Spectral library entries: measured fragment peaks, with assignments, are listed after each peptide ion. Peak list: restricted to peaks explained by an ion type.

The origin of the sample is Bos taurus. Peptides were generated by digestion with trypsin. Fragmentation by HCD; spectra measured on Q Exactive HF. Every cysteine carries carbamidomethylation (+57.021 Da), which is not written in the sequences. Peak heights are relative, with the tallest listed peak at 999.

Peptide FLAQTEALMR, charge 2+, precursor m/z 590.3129
> 120.081 = 610 (Imm-F)
> 175.119 = 361 (y_1+)
> 200.104 = 87 (AQ internal)
> 233.165 = 885 (a_2+)
> 261.160 = 372 (b_2+)
> 490.277 = 137 (y_4+)
> 619.323 = 170 (y_5+)
> 720.370 = 445 (y_6+)
> 848.428 = 350 (y_7+)
> 919.464 = 999 (y_8+)
Reliability: very high, 99%